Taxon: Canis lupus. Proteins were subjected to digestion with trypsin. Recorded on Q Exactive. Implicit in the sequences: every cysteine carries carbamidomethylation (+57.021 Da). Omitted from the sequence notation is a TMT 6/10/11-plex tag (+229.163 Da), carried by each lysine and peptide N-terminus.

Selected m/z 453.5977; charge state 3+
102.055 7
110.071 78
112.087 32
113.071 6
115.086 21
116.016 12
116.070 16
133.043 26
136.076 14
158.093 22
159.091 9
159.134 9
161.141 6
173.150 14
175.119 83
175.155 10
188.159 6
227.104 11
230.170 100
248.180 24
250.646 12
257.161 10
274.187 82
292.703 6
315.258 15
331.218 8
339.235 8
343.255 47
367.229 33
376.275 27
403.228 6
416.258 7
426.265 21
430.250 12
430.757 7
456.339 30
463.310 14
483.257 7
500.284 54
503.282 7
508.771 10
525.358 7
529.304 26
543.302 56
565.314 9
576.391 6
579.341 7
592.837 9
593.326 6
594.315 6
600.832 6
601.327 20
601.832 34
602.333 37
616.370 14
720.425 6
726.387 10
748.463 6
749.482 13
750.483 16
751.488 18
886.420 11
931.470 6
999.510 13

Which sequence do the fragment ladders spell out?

The uncharged mass of the precursor at m/z 453.5977 (3+) is 1357.771 Da.

y series from the C-terminal end, starting value H2O + H+ (19.018):
y1 175.119: +156.101 = R
y2 274.187: +99.068 = V
y3 403.228: +129.041 = E
y4 500.284: +97.056 = P
The last y ion falls 858.49 short of MH+, which corresponds to a stretch of undetermined residues

Series: b; read from: N-terminus; start: a proton (1.007):
b1 343.255: +342.248 = L/I with the terminal +229.16
b2 456.339: +113.084 = L/I
b3 616.370: +160.031 = C(+57.02)

Across the two ladders, b 616.370 to the complement of y 500.284: 243.13 = a gap that could be R + S

These steps get as far as LLC(243.13 Da)PEVR, leaving the gaps open. Mass does not tell L from I, so L stands for either.

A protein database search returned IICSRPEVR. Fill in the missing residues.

- SR: calculated 243.133, observed 243.13
Whole peptide: calculated 1357.770 Da, measured 1357.771.

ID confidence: 0.99
Assigned peaks: 175.119: y1, 274.187: y2, 403.228: y3, 500.284: y4, 250.646: y4 2+, 508.771: y8 2+, 343.255: b1, 456.339: b2, 616.370: b3, 543.302: b7 2+, 592.837: b8 2+, 158.093: y1-NH3, 257.161: y2-NH3, 483.257: y4-NH3, 726.387: y6-NH3, 886.420: y7-NH3, 999.510: y8-NH3, 315.258: a1, 102.055: immonium E, 112.087: immonium R-NH3, 133.043: immonium C(cam), 230.170: tag ion